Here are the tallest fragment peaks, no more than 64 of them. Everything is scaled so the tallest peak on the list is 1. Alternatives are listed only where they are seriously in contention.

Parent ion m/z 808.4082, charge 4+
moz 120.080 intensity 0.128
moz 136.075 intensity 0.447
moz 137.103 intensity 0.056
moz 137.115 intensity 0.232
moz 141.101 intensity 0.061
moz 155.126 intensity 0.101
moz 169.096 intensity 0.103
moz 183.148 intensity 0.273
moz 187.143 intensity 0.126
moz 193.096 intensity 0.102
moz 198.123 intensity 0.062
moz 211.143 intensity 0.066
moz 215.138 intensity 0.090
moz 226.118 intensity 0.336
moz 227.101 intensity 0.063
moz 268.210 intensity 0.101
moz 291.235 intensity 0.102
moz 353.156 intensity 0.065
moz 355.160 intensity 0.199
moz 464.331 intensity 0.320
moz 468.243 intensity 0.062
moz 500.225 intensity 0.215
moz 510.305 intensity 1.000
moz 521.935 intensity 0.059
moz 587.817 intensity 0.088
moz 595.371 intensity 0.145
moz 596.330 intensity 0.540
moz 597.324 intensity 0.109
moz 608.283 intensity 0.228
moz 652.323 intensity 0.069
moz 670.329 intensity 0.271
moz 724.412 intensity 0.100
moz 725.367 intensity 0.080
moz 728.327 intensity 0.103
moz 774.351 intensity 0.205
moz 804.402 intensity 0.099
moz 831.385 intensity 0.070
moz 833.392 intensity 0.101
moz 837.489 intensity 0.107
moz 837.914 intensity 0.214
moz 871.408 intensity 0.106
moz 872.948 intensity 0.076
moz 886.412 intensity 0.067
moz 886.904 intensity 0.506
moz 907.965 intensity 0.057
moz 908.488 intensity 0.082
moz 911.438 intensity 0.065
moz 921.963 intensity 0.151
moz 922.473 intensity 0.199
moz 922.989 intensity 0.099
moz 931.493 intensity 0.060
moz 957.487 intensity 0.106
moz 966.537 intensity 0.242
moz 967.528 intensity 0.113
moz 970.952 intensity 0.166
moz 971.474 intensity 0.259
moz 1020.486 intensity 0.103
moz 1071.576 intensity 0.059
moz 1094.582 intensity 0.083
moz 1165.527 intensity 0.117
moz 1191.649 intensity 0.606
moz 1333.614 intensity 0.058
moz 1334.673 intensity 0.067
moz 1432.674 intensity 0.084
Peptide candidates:
#1 FR[Label:13C(6)15N(4)]LT[Phospho]PPS[Phospho]PVR[Label:13C(6)15N(4)]SEPQPAVPQELEMPVLK[Label:13C(6)15N(2)], very likely
Chemical formula: C120[13C]18H226N26[15N]10O45P2S | Explained intensity: 67% | Bond coverage: 14 of 26 | Species: Homo sapiens | Neutral mass: 3229.604 Da
Fragment assignments: 120.080 [immonium F], 137.115 [y1-H2O], 141.101 [int PA-CO], 155.126 [y1], 169.096 [int PA], 198.123 [int PQ-CO], 226.118 [int PQ], 227.101 [int EP], 268.210 [y2], 355.160 [int EPQ], 464.331 [y4], 468.243 [int PQEL], 510.305 [b4-H3PO4], 587.817 [y10-NH3 2+], 595.371 [y5], 596.330 [y10 2+], 608.283 [b4], 724.412 [y6], 725.367 [b12-H3PO4 2+], 728.327 [int PQELEM], 774.351 [b12 2+], 837.489 [y7], 837.914 [b14-H3PO4 2+], 871.408 [b7-H3PO4], 886.904 [b14 2+], 921.963 [b16-H3PO4 2+], 922.473 [b16-H3PO4 2+ isotope], 922.989 [b16-H3PO4 2+ 2nd isotope], 966.537 [y8], 967.528 [y8 isotope], 970.952 [b16 2+], 1020.486 [b17 2+], 1094.582 [y9], 1191.649 [y10], 1432.674 [b24 2+]

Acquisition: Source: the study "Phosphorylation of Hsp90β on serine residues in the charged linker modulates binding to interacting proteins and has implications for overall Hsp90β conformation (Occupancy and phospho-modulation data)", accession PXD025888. The sample was prepared from Homo sapiens. Analysis was carried out on Orbitrap Fusion.